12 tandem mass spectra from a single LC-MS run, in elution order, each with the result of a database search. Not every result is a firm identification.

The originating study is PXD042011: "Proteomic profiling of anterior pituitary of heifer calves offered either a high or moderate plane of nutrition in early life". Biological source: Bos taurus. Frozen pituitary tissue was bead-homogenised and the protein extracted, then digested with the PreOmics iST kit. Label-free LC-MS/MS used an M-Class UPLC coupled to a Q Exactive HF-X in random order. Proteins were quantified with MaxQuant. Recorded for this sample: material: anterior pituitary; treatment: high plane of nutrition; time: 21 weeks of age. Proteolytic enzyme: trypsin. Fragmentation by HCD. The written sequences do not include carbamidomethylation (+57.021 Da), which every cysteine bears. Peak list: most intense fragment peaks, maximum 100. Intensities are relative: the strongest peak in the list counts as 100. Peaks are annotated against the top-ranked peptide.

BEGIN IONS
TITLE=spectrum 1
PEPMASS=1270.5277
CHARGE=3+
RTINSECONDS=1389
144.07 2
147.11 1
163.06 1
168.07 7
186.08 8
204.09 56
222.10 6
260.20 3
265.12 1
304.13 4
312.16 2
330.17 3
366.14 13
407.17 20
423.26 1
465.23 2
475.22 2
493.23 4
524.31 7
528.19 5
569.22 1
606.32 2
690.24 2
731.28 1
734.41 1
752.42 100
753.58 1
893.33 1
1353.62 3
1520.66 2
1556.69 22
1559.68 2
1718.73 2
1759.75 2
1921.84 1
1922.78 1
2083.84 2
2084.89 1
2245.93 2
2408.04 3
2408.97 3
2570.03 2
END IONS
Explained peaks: none made
Leading candidate: unassigned

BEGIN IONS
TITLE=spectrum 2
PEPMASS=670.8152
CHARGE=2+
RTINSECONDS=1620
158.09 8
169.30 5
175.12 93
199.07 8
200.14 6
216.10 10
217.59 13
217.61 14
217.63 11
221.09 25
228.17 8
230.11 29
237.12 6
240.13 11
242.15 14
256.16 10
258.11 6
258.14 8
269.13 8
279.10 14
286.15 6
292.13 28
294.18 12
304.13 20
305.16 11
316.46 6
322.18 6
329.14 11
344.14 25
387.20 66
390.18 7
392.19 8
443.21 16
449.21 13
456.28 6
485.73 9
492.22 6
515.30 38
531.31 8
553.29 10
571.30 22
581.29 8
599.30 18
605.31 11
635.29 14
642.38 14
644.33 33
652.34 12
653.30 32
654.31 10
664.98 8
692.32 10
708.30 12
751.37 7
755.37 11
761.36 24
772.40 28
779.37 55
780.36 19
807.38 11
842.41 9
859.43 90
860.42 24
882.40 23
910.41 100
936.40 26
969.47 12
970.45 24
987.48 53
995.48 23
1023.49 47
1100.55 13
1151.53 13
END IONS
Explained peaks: 221.09 b2, 258.14 y2-H2O, 292.13 b3, 387.20 b4-H2O, 492.22 y4, 708.30 y6, 807.38 y7, 936.40 y8
Leading candidate: YGAIEVSEDTEK
Reliability: favoured, 80%
Probably mixed in: ERYGVSSMIQSQEKPDR (3+, m/z 670.66): 175.12 y1, 286.15 b2, 449.21 b3, 644.33 y5, 910.41 b8, 1100.55 y9

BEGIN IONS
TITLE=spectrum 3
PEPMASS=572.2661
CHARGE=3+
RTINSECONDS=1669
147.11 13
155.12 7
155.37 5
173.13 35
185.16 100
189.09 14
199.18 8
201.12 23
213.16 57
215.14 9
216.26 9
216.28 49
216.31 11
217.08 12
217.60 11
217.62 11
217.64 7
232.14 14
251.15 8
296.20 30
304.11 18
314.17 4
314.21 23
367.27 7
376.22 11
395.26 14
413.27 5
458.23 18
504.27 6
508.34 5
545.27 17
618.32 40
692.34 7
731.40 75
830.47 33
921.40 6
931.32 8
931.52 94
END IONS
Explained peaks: none made
Leading candidate: none found

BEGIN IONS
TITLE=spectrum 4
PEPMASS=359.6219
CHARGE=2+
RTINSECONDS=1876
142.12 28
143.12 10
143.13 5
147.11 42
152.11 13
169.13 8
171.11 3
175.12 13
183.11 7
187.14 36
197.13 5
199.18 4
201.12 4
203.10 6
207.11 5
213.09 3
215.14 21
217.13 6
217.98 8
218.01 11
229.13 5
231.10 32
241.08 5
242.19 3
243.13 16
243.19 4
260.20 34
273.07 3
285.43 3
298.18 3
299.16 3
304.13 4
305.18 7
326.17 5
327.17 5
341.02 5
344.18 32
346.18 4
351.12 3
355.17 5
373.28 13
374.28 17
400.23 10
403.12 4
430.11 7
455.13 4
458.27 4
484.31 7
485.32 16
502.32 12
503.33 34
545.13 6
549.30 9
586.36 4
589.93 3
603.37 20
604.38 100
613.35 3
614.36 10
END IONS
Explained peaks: none made
Leading candidate: unidentified

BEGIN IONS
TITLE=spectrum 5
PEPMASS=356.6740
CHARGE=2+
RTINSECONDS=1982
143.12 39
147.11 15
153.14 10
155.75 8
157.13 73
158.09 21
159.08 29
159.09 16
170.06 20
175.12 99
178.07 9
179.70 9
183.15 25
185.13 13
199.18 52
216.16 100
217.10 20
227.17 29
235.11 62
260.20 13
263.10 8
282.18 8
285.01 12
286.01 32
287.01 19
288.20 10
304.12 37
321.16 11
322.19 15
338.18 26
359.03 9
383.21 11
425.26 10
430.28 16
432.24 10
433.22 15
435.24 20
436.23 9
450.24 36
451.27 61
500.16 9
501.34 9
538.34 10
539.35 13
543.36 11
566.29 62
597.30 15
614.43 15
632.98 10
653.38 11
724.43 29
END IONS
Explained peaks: none made
Leading candidate: no confident match

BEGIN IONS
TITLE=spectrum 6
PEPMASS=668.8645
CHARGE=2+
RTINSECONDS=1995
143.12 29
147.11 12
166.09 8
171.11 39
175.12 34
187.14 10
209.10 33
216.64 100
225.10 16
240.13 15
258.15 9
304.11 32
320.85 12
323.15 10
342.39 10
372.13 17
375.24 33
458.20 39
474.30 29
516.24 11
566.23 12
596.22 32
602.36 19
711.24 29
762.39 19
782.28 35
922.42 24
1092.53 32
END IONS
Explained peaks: none made
Leading candidate: none found

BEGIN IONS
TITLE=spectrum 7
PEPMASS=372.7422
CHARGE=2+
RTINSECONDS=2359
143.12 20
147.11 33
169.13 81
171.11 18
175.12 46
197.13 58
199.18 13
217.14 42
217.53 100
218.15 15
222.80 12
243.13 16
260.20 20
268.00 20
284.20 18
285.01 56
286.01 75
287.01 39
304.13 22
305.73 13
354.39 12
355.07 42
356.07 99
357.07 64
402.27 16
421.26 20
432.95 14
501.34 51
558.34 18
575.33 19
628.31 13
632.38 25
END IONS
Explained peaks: none made
Leading candidate: no reliable match

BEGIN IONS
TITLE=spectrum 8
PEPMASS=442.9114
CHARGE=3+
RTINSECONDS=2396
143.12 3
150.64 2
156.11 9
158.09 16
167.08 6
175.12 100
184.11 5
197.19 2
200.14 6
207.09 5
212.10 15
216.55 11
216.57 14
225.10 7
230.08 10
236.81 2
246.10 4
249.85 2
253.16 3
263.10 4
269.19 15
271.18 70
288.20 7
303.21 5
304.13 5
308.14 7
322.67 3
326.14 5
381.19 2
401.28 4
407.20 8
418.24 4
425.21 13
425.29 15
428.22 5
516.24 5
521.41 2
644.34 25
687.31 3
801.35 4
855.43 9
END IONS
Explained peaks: none made
Leading candidate: unknown

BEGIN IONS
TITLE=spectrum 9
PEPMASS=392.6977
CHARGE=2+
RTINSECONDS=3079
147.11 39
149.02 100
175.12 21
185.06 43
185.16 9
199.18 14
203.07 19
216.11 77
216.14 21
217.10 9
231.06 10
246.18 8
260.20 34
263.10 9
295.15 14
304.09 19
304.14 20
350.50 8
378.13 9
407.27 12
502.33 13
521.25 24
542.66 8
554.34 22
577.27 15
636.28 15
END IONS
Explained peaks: none made
Leading candidate: not identified

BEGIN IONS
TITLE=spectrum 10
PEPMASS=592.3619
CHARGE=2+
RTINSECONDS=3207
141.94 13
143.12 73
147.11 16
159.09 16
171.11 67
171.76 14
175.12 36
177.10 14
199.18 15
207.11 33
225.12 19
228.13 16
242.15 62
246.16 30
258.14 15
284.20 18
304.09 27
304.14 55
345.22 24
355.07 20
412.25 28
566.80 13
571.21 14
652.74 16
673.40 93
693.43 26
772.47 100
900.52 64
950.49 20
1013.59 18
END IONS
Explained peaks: 143.12 a2, 171.11 b2, 175.12 y1, 228.13 int(QV), 242.15 int(IQ), 246.16 y2, 284.20 b3, 345.22 y3, 412.25 b4, 673.40 y6, 772.47 y7, 900.52 y8
Leading candidate: AVIQVSQIVAR
Reliability: probable, 95%
Mods: none
Calculated mass: 1182.7085 Da
Share of listed intensity explained: 63%
Stretches of unproven order: A1-V2, S6-I8

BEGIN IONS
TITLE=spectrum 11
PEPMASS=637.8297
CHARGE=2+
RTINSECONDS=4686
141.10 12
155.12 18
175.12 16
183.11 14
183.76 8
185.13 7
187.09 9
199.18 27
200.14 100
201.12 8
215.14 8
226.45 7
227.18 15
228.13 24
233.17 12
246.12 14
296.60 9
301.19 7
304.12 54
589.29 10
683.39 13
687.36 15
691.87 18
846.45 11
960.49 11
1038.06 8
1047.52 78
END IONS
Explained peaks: 175.12 y1, 183.11 int(IS-H2O), 200.14 a2, 201.12 int(IS), 228.13 b2, 683.39 y5, 846.45 y6, 960.49 y7, 1047.52 y8
Leading candidate: NISNYFTFIR
Reliability: probable, 95%
Mods: none
Calculated mass: 1273.6455 Da
Share of listed intensity explained: 52%
Stretches of unproven order: N1-I2, F6-I9

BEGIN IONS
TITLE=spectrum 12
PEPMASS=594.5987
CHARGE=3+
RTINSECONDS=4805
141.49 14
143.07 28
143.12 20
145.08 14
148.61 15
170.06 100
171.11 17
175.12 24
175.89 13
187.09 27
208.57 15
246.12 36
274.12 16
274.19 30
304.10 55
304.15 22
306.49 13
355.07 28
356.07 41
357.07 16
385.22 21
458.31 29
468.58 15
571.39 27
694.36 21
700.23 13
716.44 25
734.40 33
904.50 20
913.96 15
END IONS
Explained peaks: none made
Leading candidate: unknown